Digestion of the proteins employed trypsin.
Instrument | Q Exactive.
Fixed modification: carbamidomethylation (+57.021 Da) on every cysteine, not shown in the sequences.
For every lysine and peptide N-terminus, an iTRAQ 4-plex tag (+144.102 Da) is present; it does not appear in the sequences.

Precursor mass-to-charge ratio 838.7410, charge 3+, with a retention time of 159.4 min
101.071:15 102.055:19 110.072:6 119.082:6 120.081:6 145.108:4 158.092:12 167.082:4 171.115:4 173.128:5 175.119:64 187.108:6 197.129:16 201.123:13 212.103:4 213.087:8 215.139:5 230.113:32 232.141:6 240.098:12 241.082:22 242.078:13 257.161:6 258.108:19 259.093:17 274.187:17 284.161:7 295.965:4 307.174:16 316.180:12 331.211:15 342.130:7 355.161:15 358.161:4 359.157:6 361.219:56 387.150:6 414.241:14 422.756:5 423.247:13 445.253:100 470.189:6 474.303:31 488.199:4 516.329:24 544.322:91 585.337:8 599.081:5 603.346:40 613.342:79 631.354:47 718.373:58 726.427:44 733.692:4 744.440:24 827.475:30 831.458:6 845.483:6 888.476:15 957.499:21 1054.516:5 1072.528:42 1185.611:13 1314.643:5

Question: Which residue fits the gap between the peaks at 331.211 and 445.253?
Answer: Peak-to-peak difference 114.042; matches asparagine (N), residue mass 114.043.

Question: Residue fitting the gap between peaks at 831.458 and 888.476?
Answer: The interval measures 57.018 and matches glycine (G), residue mass 57.021.

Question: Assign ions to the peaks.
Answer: 175.119 y1, 274.187 y2, 361.219 y3, 474.303 y4, 603.346 y5, 718.373 y6, 831.458 y7, 888.476 y8, 232.141 b1, 331.211 b2, 445.253 b3, 544.322 b4, 631.354 b5, 744.440 b6, 845.483 b7, 158.092 y1-NH3, 257.161 y2-NH3, 585.337 y5-H2O, 957.499 y9-H3PO4, 1072.528 y10-H3PO4, 1185.611 y11-H3PO4, 1314.643 y12-H3PO4, 613.342 b5-H2O, 726.427 b6-H2O, 827.475 b7-H2O, 516.329 a4, 173.128 internal SL-CO, 187.108 internal VS, 197.129 internal LT-H2O, 201.123 internal SL, 212.103 internal TQ-H2O, 215.139 internal LT, 230.113 internal TQ, 240.098 internal QE-H2O, 241.082 internal EE-H2O, 258.108 internal QE, 259.093 internal EE, 358.161 internal ELD, 359.157 internal TQE, 387.150 internal QEE, 488.199 internal TQEE, 101.071 Q immonium, 102.055 E immonium, 145.108 whole tag

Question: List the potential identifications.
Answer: SVNVSLTQEELDS(ph)GLDELSVR
Certainty: firm, 99%
Also possible: none

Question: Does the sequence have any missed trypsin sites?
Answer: None were missed.

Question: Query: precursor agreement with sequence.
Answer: A theoretical m/z of 838.7413 puts the error at -0.3 ppm.